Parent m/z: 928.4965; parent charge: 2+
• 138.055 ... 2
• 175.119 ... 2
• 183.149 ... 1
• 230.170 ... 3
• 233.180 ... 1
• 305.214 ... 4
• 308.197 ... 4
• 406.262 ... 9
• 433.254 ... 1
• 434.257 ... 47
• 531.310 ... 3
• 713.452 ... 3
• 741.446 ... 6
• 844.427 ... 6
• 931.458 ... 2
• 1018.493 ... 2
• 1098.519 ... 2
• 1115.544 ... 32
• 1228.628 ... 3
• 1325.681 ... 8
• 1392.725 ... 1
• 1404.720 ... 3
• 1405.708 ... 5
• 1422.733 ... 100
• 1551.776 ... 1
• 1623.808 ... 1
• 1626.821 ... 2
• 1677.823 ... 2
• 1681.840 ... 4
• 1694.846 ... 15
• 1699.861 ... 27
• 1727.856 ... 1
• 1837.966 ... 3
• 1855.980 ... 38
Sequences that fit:
1. [TMTpro]-EPPLPSSPSANAQTR, probability 99%
Modified residues: a TMTpro tag on the N-terminus
Chemical formula: C73[13C]7H131N21[15N]2O27
Monoisotopic mass: 1854.9760 Da
Matched intensity: 81%
Bonds covered: 8 of 14
Organism: Python bivittatus
Precursor neutral mass: 1854.978 Da
Residues whose order the peaks leave open: P8-T14
Identified fragments: 175.119 y1 +R, 844.427 y8, 931.458 y9 +S, 1018.493 y10 +S, 1115.544 y11 +P, 1228.628 y12 +L, 1325.681 y13 +P, 1422.733 y14 +P, 434.257 b1 +[TMTpro]-E, 531.310 b2 +P, 741.446 b4 +PL, 1098.519 y11-NH3, 1404.720 y14-H2O, 1405.708 y14-NH3, 406.262 a1, 713.452 a4, 1855.980 parent, 308.197 int(PPL), 305.214 intact tag

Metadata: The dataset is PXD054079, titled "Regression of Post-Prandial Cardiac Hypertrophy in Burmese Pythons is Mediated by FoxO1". The origin of the sample is Python bivittatus. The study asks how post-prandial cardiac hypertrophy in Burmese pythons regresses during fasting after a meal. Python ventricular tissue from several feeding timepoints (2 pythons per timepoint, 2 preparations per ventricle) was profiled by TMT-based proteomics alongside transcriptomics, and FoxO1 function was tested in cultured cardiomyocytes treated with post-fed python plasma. Sample conditions: material: heart ventricle tissue; mixed: pooled feeding timepoints (TMT multiplex). Enzyme: trypsin. Instrument: Q Exactive HF-X. Peaks come from MaxQuant's processed lists, in which most multiply charged fragments are given as 1+.